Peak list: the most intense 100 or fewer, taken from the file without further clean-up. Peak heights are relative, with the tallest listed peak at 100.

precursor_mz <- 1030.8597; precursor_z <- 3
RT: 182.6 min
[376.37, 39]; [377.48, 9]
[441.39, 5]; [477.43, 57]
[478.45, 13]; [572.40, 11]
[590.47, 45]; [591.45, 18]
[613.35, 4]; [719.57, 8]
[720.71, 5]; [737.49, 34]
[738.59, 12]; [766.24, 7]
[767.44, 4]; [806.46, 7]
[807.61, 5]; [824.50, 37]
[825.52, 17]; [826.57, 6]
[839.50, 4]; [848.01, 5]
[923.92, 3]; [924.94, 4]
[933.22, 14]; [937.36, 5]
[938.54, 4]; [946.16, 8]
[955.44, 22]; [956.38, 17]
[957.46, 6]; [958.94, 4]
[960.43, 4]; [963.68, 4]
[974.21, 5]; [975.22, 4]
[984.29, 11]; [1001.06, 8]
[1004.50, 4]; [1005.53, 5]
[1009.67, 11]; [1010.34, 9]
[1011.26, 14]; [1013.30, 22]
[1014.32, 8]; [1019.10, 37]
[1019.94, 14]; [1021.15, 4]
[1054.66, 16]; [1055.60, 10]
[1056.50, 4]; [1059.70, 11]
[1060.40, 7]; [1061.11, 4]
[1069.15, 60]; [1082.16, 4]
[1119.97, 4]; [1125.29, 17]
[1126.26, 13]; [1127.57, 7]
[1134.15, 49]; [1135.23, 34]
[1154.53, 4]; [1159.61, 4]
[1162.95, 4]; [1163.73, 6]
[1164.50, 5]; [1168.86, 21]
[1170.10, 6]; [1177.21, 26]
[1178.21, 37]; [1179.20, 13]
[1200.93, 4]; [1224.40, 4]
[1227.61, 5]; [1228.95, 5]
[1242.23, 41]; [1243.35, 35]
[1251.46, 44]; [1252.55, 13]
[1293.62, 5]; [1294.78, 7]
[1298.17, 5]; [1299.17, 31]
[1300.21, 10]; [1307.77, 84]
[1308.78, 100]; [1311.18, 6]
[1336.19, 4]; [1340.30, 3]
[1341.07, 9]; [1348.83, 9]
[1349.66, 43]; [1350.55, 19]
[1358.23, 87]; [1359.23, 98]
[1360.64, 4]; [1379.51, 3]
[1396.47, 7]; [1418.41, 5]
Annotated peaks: y1 (376.37), y2 (477.43), y3 (590.47), y4 (737.49), y5 (824.50), y6 (955.44), y7 (1054.66), y13++ (848.01), y16++ (1005.53), b7 (766.24), b17++ (933.22), b19++ (1019.10), b21++ (1134.15), b23++ (1251.46), b24++ (1307.77), b25++ (1358.23), y3-H2O (572.40), y4-H2O (719.57), b20-H2O++ (1059.70), b21-H2O++ (1125.29), b22-H2O++ (1168.86), b23-H2O++ (1242.23), b9 or b19-H2O++ (1010.34), y1 13C (377.48), y2 13C (478.45), y3 13C (591.45), y4 13C (738.59), y5 13C (825.52), y7 13C (1055.60)
Candidate: THPSQSQPFADLSPEELTAVMSFLTK(+229.16) (confidence 99%)
Modifications: a TMT 6/10/11-plex tag on K26 | Elemental formula: C135[13C]4H217N32[15N]O44S | Theoretical neutral mass: 3089.5582 Da | Mass error: -0.3 ppm | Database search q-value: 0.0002 | Organism: Mus musculus | Neutral mass: 3089.557 Da

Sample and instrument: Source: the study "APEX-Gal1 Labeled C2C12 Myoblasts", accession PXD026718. The sample derives from Mus musculus. The study looks for cell-surface interaction partners of the glycan binding protein galectin-1 in mouse myoblasts, since these interactions influence myogenic differentiation. A proximity labeling (APEX) galectin-1 construct biotinylated nearby proteins, which were enriched on streptavidin and quantified by TMT-multiplexed LC-MS/MS. Conditions of this sample: strain: C2C12; material: myoblast cells; treatment: APEX-galectin-1 proximity labeling; extract: streptavidin enrichment of biotinylated proteins. The peptides result from digestion with trypsin. Which instrument and fragmentation? Orbitrap Fusion and CID. Fragments were measured at unit resolution, so match them within 0.5 m/z.